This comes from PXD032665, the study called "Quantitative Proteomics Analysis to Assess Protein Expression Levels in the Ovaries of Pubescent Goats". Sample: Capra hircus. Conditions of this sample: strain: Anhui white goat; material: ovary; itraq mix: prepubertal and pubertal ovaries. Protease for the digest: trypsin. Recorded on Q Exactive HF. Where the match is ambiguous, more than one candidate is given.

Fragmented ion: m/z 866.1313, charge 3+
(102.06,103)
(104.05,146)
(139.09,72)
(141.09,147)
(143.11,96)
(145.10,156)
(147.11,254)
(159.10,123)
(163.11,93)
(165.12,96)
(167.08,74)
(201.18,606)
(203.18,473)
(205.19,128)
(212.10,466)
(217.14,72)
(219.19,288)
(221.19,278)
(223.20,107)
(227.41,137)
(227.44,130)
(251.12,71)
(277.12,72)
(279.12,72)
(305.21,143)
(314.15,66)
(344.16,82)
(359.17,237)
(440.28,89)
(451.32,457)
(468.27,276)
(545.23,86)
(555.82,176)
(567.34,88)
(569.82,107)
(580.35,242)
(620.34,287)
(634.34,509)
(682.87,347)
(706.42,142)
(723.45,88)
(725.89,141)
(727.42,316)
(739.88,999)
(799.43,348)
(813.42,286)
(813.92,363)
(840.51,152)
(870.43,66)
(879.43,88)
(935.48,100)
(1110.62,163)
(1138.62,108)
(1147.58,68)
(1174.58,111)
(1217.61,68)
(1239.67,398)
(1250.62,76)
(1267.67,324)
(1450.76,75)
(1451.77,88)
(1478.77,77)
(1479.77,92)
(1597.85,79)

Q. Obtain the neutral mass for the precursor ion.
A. Computed: 2595.372 Da. Method: (m/z − 1.00728) × 3.

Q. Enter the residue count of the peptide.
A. Residues: 17.

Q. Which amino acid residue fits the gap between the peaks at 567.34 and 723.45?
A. The spacing of 156.11 matches arginine (R), whose residue mass is 156.10.

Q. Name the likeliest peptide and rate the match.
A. (itraq8)-YVRPGGGFEPNFMLFEK(itraq8)
ID confidence: high

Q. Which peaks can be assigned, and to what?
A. 739.88 [b(11) 2+], 634.34 [b(9) 2+], 212.10 [internal PN], 451.32 [y(1)], 1239.67 [a(9)], 682.87 [b(10) 2+], 1267.67 [b(9)], 727.42 [y(3)], 813.42 [b(12) 2+], 468.27 [b(1)], 580.35 [y(2)], 359.17 [internal PNF], 840.51 [y(4)], 104.05 [imm. M], 305.21 [intact tag], 706.42 [b(3)-NH3], 1138.62 [b(8)], 569.82 [b(8) 2+], 102.06 [imm. E], 935.48 [b(14) 2+], 1479.77 [b(11) M+1], 440.28 [a(1)], 723.45 [b(3)], 567.34 [b(2)], 1451.77 [a(11) M+1], 545.23 [internal PGGGFE], 1478.77 [b(11)], 1450.76 [a(11)], 279.12 [internal FM], 870.43 [b(13)-NH3 2+]

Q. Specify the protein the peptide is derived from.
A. Glutathione peroxidase (A0A8C2Y4B4), residues 100 to 116; it is shared, with other genes numbering 1.

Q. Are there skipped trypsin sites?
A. Missed cleavages: none.